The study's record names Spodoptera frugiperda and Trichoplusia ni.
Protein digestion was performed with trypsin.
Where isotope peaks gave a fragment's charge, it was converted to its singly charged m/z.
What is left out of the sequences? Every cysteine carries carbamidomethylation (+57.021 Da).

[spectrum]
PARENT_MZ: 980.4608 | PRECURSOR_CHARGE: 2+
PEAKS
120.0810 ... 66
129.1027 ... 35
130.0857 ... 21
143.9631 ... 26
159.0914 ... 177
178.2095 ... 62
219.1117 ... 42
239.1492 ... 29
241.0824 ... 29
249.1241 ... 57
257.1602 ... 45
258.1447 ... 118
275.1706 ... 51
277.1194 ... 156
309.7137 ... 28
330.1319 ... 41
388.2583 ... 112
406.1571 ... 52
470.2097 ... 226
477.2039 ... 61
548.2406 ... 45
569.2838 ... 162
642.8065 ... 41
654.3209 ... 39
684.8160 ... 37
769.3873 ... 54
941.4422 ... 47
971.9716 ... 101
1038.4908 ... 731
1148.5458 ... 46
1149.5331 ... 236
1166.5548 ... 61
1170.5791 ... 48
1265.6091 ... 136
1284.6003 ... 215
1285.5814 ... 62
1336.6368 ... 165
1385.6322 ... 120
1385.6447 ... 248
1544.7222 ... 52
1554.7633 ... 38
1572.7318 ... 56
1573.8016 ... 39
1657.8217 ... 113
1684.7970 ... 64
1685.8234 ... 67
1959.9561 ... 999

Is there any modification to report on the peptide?
The answer is no.

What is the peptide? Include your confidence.
* FEEAFAVQPGDTVVCYK	0.99

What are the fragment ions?
- y9, 1038.4908
- y10-NH3, 1149.5331
- y3, 470.2097
- y12, 1336.6368
- y4, 569.2838
- b2, 277.1194
- y11, 1265.6091
- imm(F), 120.0810
- b4, 477.2039
- y10, 1166.5548
- a2, 249.1241
- y6, 769.3873
- b3, 406.1571
- y8, 941.4422
- y10-H2O, 1148.5458
- internal-AF, 219.1117
- internal-EEA, 330.1319
- y14, 1554.7633
- y1-H2O, 129.1027
- y1-NH3, 130.0857